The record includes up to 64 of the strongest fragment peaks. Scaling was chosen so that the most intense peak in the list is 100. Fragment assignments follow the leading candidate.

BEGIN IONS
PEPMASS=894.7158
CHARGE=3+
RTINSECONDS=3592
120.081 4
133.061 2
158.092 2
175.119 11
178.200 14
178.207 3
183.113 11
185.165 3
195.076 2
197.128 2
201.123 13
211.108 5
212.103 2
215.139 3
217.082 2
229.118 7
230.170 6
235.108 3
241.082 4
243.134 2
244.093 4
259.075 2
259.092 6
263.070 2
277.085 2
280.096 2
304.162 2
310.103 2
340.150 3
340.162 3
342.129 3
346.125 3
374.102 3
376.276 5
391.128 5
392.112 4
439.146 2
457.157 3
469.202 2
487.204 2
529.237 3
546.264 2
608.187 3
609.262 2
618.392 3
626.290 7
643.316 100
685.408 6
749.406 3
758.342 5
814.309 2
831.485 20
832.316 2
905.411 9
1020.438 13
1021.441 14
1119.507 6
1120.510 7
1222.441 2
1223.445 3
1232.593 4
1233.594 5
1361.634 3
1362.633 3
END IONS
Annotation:
m/z 120.08: imm(F)
m/z 158.09: y(1)-NH3+
m/z 175.12: y(1)+
m/z 201.12: a(2)+
m/z 211.11: b(2)-H2O+
m/z 212.10: internal PN
m/z 215.14: internal EL-CO
m/z 217.08: internal TD
m/z 229.12: b(2)+
m/z 241.08: internal EE-H2O
m/z 243.13: internal EL
m/z 244.09: internal DQ
m/z 259.08: internal EM[+15.9949]-H2O
m/z 259.09: internal EE
m/z 263.07: internal M[+15.9949]D
m/z 277.09: internal EM[+15.9949]
m/z 304.16: y(2)+
m/z 340.15: b(3)-H2O+
m/z 340.16: internal PNQ
m/z 346.13: internal ETD
m/z 374.10: internal DEM[+15.9949]-H2O
m/z 391.13: internal M[+15.9949]DQ
m/z 392.11: internal DEM[+15.9949]
m/z 469.20: internal PNQE
m/z 487.20: b(4)+
m/z 529.24: y(4)-NH3+
m/z 546.26: y(4)+
m/z 626.29: y(5)-NH3+
m/z 643.32: y(5)+
m/z 758.34: y(6)+
m/z 814.31: b(7)-H2O+
m/z 832.32: b(7)+
m/z 905.41: y(7)+
m/z 1020.44: y(8)+
m/z 1021.44: y(8)+ M+1
m/z 1119.51: y(9)+
m/z 1120.51: y(9)+ M+1
m/z 1222.44: b(10)+
m/z 1223.45: b(10)+ M+1
m/z 1232.59: y(10)+
m/z 1233.59: y(10)+ M+1
m/z 1361.63: y(11)+
m/z 1362.63: y(11)+ M+1
Shortlist:
1. EVEETDEM[+15.9949]DQVELVDFDPNQER 0.99
Mods: oxidation on M8
Calculated mass: 2681.1287 Da
Precursor error: -1.1 ppm
Matched intensity: 74%
Cleavages seen: 14 of 21
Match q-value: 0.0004
Protein match: DnaJ homolog subfamily A member 1 (Dnaja1, P63037)
Residues: 351-372
Order not shown by the fragments: E1-V2, T5-E7, M8-Q10, N19-Q20

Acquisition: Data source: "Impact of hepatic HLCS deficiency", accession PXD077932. This one is from Mus musculus. Sample details: run type: fraction series; material: liver; genotype: Hlcs floxed; time: 24 h fasted; tmt mix: eGFP-injected control and iCre-injected Hlcs liver knockout; fraction: 9. Proteolysis: trypsin. Mass spectrometer Orbitrap Fusion Lumos, fragmentation HCD.